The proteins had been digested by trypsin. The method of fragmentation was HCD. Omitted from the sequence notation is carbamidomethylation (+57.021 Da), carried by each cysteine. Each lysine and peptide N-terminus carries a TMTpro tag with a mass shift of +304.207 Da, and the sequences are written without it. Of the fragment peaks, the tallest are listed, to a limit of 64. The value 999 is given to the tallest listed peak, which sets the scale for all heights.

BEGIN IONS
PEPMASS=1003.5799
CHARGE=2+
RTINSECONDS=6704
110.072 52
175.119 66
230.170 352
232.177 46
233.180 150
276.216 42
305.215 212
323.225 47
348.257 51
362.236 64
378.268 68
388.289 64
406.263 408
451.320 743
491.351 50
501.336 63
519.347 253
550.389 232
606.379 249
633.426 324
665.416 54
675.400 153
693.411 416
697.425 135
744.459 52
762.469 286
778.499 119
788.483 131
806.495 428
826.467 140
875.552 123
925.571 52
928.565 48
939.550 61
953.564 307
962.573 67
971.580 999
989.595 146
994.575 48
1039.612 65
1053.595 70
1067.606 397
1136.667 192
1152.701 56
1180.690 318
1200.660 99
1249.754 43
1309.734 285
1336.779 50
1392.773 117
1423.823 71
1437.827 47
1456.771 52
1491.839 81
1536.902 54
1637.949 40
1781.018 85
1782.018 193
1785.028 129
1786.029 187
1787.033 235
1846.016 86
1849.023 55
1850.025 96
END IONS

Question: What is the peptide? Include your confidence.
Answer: TLSSIFNIEM[+15.9949]VK [0.99]

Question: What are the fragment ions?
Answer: 451.320 -> y1 +K; 550.389 -> y2 +V; 697.425 -> y3 +M[+15.9949]; 826.467 -> y4 +E; 939.550 -> y5 +I; 1053.595 -> y6 +N; 1200.660 -> y7 +F; 406.263 -> b1 +T; 519.347 -> b2 +L; 606.379 -> b3 +S; 693.411 -> b4 +S; 806.495 -> b5 +I; 953.564 -> b6 +F; 1067.606 -> b7 +N; 1180.690 -> b8 +I; 1309.734 -> b9 +E; 1456.771 -> b10 +M[+15.9949]; 633.426 -> y3-CH4SO; 762.469 -> y4-CH4SO; 875.552 -> y5-CH4SO; 989.595 -> y6-CH4SO; 1136.667 -> y7-CH4SO; 1249.754 -> y8-CH4SO; 1336.779 -> y9-CH4SO; 1423.823 -> y10-CH4SO; 1536.902 -> y11-CH4SO; 501.336 -> b2-H2O; 675.400 -> b4-H2O; 788.483 -> b5-H2O; 1392.773 -> b10-CH4SO; 1491.839 -> b11-CH4SO; 378.268 -> a1; 491.351 -> a2; 665.416 -> a4; 778.499 -> a5; 925.571 -> a6; 1039.612 -> a7; 1152.701 -> a8; 971.580 -> precursor-CH4SO(2+); 994.575 -> precursor-H2O(2+); 305.215 -> whole tag

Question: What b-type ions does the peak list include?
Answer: b1, b2, b3, b4, b5, b6, b7, b8, b9 and b10.

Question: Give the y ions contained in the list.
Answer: y1, y2, y3, y4, y5, y6 and y7.